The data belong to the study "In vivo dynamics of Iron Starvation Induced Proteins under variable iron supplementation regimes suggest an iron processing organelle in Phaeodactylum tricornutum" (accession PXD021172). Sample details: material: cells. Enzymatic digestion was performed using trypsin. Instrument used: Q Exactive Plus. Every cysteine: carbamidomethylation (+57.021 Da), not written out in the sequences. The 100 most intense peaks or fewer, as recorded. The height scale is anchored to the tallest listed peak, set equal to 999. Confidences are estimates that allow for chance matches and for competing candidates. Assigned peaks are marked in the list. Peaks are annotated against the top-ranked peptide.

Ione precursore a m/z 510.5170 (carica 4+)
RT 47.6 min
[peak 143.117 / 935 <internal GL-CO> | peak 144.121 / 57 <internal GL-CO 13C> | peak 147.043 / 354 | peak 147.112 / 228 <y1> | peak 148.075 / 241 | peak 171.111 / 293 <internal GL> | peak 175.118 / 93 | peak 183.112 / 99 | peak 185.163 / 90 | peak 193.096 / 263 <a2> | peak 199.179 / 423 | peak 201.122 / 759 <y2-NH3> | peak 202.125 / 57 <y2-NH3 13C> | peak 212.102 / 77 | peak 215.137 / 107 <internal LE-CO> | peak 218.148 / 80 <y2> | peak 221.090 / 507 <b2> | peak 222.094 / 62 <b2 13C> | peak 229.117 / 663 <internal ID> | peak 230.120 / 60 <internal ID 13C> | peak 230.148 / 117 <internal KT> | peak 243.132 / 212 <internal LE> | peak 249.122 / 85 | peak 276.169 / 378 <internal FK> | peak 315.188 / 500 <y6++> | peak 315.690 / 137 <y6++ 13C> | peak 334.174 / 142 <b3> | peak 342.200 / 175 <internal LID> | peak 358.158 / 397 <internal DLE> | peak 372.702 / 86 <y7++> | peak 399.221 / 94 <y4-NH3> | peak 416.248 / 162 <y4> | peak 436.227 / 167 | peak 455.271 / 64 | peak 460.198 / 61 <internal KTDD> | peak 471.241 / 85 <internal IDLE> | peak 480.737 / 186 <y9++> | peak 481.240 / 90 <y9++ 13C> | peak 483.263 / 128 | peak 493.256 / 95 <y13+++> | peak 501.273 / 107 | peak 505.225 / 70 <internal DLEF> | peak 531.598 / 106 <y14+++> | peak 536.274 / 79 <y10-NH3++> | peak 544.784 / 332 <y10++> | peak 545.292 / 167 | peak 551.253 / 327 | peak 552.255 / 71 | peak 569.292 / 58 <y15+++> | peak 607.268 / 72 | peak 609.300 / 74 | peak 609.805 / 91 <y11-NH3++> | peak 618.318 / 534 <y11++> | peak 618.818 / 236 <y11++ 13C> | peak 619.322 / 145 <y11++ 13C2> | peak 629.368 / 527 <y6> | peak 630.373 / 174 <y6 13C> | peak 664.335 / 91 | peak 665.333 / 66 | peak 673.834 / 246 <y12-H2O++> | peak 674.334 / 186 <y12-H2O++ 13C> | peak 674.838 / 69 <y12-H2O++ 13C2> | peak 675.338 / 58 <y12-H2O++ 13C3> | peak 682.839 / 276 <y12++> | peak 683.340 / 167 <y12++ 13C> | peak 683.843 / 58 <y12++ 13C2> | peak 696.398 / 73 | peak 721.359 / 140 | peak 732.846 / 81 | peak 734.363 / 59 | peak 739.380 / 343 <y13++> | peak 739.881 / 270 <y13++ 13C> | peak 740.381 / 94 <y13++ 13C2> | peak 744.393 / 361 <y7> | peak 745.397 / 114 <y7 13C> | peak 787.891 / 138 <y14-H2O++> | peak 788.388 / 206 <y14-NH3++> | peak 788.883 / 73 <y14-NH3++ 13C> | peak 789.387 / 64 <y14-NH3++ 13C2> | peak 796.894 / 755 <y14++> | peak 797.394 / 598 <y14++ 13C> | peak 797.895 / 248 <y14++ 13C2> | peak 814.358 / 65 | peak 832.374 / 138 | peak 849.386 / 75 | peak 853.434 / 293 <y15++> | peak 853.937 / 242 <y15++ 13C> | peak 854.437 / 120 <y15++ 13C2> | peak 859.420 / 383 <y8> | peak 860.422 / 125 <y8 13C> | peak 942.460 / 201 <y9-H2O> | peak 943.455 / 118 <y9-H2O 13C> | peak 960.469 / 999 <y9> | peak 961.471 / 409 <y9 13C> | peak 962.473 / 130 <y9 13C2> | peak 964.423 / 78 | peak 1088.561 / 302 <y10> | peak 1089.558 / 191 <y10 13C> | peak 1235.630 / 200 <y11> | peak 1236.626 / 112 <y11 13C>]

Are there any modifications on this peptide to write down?
Nope.

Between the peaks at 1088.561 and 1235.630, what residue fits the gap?
Difference 147.069, in line with phenylalanine (F) (residue mass 147.068).

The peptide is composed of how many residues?
Its length is 18 residues.

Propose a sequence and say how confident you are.
1. YGLIDLEFKTDDGRPTAK (confident, 99%)

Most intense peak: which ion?
It is y9 at m/z 960.469: the last 9 residues (TDDGRPTAK), charge 1+.

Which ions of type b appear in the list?
b2 and b3.